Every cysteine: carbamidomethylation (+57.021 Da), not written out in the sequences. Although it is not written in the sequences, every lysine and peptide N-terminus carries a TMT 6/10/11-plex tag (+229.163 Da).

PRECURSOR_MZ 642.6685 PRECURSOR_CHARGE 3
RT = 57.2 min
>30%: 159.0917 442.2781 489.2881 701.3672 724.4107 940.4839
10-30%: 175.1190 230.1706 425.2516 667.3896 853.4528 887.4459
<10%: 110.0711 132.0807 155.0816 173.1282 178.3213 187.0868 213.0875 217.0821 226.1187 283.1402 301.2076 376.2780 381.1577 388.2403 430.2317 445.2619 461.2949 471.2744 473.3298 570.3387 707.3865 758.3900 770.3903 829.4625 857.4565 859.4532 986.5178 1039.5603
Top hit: ASTPDWVSEGPQPGLR, 0.99
Modified residues: only the fixed ones | Theoretical neutral mass: 1924.9846 Da | Intensity explained: 89% | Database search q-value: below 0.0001 | Species: Homo sapiens | Measured neutral mass: 1924.984 Da | Residues whose order the peaks leave open: P4-D5, P13-L15
Fragment assignments: 175.12 = y1, 442.28 = y4, 570.34 = y5, 667.39 = y6, 724.41 = y7, 853.45 = y8, 940.48 = y9, 1039.56 = y10, 301.21 = b1, 388.24 = b2, 489.29 = b3, 701.37 = b5, 887.45 = b6, 986.52 = b7, 425.25 = y4-NH3, 707.39 = y7-NH3, 471.27 = b3-H2O, 461.29 = a3, 859.45 = a6, 155.08 = int GP, 213.09 = int PD, 217.08 = int SE, 226.12 = int PQ, 283.14 = int GPQ, 159.09 = W immonium, 230.17 = tag ion

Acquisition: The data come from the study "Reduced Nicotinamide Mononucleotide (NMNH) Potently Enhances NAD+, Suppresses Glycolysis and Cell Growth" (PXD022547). Origin (species): Homo sapiens. Sample details: material: cultured cells. Protease for the digest: trypsin. Run on Orbitrap Fusion Lumos, fragmented with HCD.